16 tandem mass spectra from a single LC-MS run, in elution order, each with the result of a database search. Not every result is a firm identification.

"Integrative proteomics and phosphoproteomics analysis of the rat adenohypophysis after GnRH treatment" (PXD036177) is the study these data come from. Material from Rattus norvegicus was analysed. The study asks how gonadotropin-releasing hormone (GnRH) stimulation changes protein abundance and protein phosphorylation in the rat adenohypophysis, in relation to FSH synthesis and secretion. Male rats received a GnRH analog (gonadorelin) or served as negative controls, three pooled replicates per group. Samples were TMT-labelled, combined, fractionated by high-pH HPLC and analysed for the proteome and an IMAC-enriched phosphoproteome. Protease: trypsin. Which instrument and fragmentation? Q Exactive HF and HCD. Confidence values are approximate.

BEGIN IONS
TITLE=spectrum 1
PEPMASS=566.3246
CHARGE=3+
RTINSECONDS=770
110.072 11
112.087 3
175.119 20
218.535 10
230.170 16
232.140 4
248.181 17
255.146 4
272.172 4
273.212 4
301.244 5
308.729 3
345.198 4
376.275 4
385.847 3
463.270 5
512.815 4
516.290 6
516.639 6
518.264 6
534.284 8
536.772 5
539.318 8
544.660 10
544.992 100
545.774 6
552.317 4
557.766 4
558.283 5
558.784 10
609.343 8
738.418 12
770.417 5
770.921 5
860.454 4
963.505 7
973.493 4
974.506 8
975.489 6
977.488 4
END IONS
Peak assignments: [(175.12, "y1 +R"), (609.34, "y5"), (963.51, "y8 +PQE"), (544.99, "prec-CH4SO 3+"), (110.07, "imm(H)"), (112.09, "imm(R-NH3)"), (230.17, "intact tag")]
Candidate sequences:
* [+229.1629]-M[+15.9949]K[+229.1629]PQEPIHSR, 0.90

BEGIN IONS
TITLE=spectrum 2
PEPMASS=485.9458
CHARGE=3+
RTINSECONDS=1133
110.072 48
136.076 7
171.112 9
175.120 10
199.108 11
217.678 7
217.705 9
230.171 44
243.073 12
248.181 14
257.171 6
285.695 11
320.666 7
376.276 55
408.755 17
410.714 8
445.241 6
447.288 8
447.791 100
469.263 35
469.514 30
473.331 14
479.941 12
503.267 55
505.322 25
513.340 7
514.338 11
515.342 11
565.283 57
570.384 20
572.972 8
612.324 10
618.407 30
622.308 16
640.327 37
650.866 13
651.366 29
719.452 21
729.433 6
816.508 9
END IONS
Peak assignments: [(376.28, "y1 +K[+229.1629]"), (505.32, "y2 +E"), (618.41, "y3 +L"), (719.45, "y4 +T"), (816.51, "y5 +P"), (408.76, "y5 2+"), (503.27, "b3 +[+229.1629]-SAD"), (640.33, "b4 +H"), (320.67, "b4 2+"), (622.31, "b4-H2O"), (410.71, "b6-H2O 2+"), (479.94, "prec-H2O 3+"), (171.11, "PT-CO internal"), (199.11, "PT internal"), (110.07, "imm(H)"), (230.17, "intact tag")]
Candidate sequences:
* [+229.1629]-SADHPTLEK[+229.1629], 0.99

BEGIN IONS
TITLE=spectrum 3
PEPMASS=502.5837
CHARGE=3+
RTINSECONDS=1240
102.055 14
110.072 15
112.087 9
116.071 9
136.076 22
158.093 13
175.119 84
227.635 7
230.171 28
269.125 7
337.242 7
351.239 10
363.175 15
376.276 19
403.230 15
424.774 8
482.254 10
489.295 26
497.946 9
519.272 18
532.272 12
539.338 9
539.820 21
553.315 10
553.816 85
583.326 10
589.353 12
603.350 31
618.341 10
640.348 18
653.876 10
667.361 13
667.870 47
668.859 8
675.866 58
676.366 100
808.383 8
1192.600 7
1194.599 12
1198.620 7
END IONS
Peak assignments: [(175.12, "y1 +R"), (519.27, "y4 +AC[+57.0215]L"), (618.34, "y5 +V"), (482.25, "b2 +[+229.1629]-DH"), (363.18, "b4 2+ +EN"), (158.09, "y1-NH3"), (102.06, "imm(E)"), (110.07, "imm(H)"), (112.09, "imm(R-NH3)"), (136.08, "imm(Y)"), (230.17, "intact tag")]
Candidate sequences:
* [+229.1629]-DHENYVAC[+57.0215]LR, 0.99

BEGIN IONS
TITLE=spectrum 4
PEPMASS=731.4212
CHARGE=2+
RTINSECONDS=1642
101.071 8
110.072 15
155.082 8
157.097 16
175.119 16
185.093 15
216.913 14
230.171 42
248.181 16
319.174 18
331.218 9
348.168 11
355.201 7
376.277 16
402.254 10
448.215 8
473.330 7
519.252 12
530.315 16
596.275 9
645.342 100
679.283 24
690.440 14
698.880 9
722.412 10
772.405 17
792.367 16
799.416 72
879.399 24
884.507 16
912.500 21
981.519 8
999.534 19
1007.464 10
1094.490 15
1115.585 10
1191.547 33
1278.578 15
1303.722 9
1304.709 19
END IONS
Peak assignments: [(376.28, "y1 +K[+229.1629]"), (690.44, "y5"), (772.41, "b6"), (722.41, "prec-H2O 2+"), (230.17, "intact tag")]
Candidate sequences:
* [+229.1629]-GLGEADVGTGK[+229.1629], 0.60
Likely also present: [+229.1629]-TAQDPGISPSQSLC[+57.0215]AEGSR (3+, m/z 730.70): y1 175.12, y3 319.17, b2 402.25, y4 448.22, y5 519.25, b3 530.32, b4 645.34, y6 679.28, y7 792.37, b6 799.42, y8 879.40, b7 912.50, b8 999.53, y9 1007.46, y10 1094.49, y11 1191.55, y12 1278.58

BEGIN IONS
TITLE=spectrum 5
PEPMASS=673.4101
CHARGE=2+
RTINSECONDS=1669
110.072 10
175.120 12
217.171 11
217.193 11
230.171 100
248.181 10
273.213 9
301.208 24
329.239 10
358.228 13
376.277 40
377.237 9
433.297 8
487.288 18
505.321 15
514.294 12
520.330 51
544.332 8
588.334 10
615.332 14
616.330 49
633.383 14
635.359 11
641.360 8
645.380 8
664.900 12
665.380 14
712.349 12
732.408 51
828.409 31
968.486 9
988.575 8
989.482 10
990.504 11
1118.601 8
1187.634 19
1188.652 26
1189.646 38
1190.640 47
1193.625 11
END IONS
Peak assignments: [(376.28, "y1 +K[+229.1629]"), (505.32, "y2 +E"), (988.58, "y6"), (358.23, "b1 +[+229.1629]-Q"), (615.33, "b3 +QE"), (664.90, "prec-NH3 2+"), (230.17, "intact tag")]
Candidate sequences:
* [+229.1629]-QQEILEK[+229.1629], 0.50
* [+229.1629]-QQELIEK[+229.1629], 0.30
* [+229.1629]-QQELLEK[+229.1629], 0.05
Mass alone cannot separate the I and L versions.

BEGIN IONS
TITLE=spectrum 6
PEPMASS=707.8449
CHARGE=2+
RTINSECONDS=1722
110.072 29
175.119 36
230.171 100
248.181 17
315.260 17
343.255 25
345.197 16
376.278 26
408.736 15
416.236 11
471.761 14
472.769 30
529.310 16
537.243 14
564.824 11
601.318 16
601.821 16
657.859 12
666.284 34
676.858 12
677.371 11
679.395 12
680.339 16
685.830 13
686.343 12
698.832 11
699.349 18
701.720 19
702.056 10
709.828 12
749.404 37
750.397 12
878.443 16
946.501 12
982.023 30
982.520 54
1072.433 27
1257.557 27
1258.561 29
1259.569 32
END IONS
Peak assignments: [(175.12, "y1 +R"), (537.24, "y4 +TC[+57.0215]T"), (666.28, "y5 +E"), (1072.43, "y9"), (343.26, "b1 +[+229.1629]-I"), (749.40, "b5"), (878.44, "b6 +E"), (315.26, "a1"), (698.83, "prec-H2O 2+"), (230.17, "intact tag")]
Candidate sequences:
* [+229.1629]-IGSFDETC[+57.0215]TR, 0.90

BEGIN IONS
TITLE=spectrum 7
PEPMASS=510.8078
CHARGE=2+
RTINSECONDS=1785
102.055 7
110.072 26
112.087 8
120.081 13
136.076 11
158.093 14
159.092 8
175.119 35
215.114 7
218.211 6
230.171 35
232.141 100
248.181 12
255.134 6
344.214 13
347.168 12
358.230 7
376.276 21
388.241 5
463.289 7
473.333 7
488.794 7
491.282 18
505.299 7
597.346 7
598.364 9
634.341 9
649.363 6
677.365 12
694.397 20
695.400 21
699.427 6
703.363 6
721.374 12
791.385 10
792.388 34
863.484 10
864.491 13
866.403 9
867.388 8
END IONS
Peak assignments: [(175.12, "y1 +R"), (388.24, "b2 +[+229.1629]-GT"), (598.36, "b4 +PL"), (699.43, "b5 +T"), (158.09, "y1-NH3"), (112.09, "imm(R-NH3)"), (120.08, "imm(F)"), (230.17, "intact tag")]
Candidate sequences:
* [+229.1629]-GTPLTFR, 0.90

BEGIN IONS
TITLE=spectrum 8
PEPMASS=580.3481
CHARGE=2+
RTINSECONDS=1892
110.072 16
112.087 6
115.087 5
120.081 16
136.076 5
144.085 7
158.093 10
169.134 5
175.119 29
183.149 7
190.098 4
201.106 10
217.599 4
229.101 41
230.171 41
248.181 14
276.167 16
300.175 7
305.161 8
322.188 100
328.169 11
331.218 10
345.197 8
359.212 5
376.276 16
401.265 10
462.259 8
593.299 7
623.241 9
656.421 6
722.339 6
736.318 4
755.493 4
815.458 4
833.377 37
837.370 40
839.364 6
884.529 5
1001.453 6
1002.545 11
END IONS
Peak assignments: [(175.12, "y1 +R"), (276.17, "y2 +T"), (359.21, "b1 +[+229.1629]-E"), (656.42, "b4 +ILA"), (755.49, "b5 +V"), (884.53, "b6 +E"), (158.09, "y1-NH3"), (331.22, "a1"), (112.09, "imm(R-NH3)"), (230.17, "intact tag")]
Candidate sequences:
* [+229.1629]-EILAVETR, 0.99

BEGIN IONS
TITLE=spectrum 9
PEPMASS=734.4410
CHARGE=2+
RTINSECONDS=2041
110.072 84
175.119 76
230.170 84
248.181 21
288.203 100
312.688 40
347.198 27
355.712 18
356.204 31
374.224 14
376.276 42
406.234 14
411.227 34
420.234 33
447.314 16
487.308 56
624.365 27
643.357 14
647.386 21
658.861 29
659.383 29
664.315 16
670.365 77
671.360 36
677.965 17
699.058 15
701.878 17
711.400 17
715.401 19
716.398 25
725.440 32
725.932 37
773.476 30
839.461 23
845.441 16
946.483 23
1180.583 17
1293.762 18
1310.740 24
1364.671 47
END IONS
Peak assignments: [(175.12, "y1 +R"), (1293.76, "b7"), (647.39, "b7 2+"), (725.44, "prec-H2O 2+"), (725.93, "prec-NH3 2+"), (230.17, "intact tag")]
Candidate sequences:
* [+229.1629]-FYALK[+229.1629]PDR, 0.60

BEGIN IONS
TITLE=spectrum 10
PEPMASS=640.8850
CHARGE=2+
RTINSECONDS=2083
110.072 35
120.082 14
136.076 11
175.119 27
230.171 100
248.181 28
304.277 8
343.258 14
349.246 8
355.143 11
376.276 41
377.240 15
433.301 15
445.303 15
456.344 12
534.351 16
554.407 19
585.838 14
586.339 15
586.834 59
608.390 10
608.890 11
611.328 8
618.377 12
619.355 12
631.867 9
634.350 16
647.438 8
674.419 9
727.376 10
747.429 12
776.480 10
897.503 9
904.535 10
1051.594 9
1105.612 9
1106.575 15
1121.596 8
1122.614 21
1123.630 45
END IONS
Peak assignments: [(376.28, "y1 +K[+229.1629]"), (433.30, "y2 +G"), (534.35, "y3 +T"), (647.44, "y4 +I"), (776.48, "y5 +E"), (904.54, "y6 +Q"), (377.24, "b1 +[+229.1629]-F"), (634.35, "b3 +QE"), (747.43, "b4 +I"), (349.25, "a1"), (120.08, "imm(F)"), (230.17, "intact tag")]
Candidate sequences:
* [+229.1629]-FQEITGK[+229.1629], 0.99

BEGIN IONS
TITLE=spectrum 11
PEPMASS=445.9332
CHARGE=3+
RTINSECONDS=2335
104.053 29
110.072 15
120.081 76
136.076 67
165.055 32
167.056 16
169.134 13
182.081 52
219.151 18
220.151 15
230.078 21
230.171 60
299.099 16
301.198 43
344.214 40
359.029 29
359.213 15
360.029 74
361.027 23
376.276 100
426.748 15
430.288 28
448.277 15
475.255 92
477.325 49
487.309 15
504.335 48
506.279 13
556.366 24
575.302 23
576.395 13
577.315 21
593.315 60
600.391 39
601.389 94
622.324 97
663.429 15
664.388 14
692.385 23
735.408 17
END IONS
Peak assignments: [(376.28, "y1 +K[+229.1629]"), (504.34, "y2 +Q"), (601.39, "y3 +P"), (301.20, "y3 2+"), (344.21, "b1 +[+229.1629]-N"), (475.26, "b2 +M"), (622.32, "b3 +F"), (735.41, "b4 +L"), (487.31, "y2-NH3"), (104.05, "imm(M)"), (120.08, "imm(F)"), (230.17, "intact tag")]
Candidate sequences:
* [+229.1629]-NMFLPQK[+229.1629], 0.99

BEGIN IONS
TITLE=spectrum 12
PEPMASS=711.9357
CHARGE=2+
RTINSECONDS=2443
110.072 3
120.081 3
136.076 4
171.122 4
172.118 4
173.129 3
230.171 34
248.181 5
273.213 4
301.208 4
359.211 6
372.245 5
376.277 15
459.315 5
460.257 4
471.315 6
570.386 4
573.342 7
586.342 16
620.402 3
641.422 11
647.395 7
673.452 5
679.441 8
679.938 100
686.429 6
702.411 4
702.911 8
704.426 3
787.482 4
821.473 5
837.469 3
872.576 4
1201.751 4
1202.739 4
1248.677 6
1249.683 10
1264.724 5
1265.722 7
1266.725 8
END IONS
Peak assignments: [(376.28, "y1 +K[+229.1629]"), (359.21, "b1 +[+229.1629]-E"), (460.26, "b2 +T"), (573.34, "b3 +L"), (686.43, "b4 +I"), (787.48, "b5 +T"), (459.32, "y2-CH4SO"), (679.94, "prec-CH4SO 2+"), (230.17, "intact tag")]
Candidate sequences:
* [+229.1629]-ETLITIM[+15.9949]K[+229.1629], 0.90

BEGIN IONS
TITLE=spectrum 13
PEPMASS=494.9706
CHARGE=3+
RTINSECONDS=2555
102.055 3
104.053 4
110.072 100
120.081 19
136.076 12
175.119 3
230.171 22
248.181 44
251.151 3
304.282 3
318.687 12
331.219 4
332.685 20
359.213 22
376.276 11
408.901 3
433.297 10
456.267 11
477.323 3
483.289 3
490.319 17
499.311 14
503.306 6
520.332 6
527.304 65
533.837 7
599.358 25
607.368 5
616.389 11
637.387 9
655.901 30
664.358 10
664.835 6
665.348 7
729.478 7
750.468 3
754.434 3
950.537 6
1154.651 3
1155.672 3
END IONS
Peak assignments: [(376.28, "y1 +K[+229.1629]"), (433.30, "y2 +G"), (520.33, "y3 +S"), (607.37, "y4 +S"), (754.43, "y5 +F"), (331.22, "b1 +[+229.1629]-T"), (503.31, "b3 +TA"), (616.39, "b4 +L"), (729.48, "b5 +I"), (120.08, "imm(F)"), (230.17, "intact tag")]
Candidate sequences:
* [+229.1629]-TTALIFSSGK[+229.1629], 0.90

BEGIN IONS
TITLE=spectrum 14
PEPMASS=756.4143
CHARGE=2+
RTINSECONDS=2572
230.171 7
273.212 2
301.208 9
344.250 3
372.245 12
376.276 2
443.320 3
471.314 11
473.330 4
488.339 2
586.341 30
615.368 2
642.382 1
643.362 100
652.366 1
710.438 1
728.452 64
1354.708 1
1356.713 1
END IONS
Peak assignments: [(376.28, "y1 +K[+229.1629]"), (230.17, "intact tag")]
Candidate sequences:
* [+229.1629]-FELEEMQK[+229.1629], 0.60
* [+229.1629]-AADVNFC[+57.0215]QK[+229.1629] at M+1, 0.15
The evidence is split between these peptides.

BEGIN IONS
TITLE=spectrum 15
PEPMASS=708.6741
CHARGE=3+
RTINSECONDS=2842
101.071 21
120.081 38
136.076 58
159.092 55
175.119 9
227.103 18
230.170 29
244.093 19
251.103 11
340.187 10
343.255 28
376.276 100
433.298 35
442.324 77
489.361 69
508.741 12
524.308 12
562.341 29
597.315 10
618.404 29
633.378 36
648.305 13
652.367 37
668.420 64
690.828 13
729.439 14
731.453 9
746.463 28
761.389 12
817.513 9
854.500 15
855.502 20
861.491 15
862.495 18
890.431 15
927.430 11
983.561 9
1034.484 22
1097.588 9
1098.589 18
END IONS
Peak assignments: [(175.12, "y1 +R"), (597.32, "y4 +FFQ"), (927.43, "y7 +SQD"), (524.31, "b2 +[+229.1629]-FF"), (652.37, "b3 +Q"), (101.07, "imm(Q)"), (120.08, "imm(F)"), (230.17, "intact tag")]
Candidate sequences:
* [+229.1629]-FFQPTEM[+15.9949]ASQDFFQR, 0.90
Likely also present: [+229.1629]-IVPEWQDYDQEIK[+229.1629] (3+, m/z 707.72): y1 376.28, b2 442.32, y2 489.36, y3 618.40, b4 668.42, y4 746.46, b5 854.50, y5 861.49, b7 1097.59

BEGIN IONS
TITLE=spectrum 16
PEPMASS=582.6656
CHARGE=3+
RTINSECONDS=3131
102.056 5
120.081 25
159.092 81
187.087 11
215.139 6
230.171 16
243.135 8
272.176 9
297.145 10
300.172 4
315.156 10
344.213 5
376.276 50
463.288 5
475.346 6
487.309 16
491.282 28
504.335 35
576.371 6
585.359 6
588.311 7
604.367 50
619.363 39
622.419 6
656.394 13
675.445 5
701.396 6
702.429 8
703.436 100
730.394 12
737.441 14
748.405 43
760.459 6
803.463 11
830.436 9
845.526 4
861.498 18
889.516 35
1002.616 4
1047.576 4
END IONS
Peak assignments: [(588.31, "y5"), (701.40, "y6 +L"), (830.44, "y7 +E"), (344.21, "b1 +[+229.1629]-N"), (585.36, "b4 +AGL"), (656.39, "b5 +A"), (803.46, "b6 +F"), (102.06, "imm(E)"), (120.08, "imm(F)"), (230.17, "intact tag")]
Candidate sequences:
* [+229.1629]-NAGLAFIELINEGR, 0.90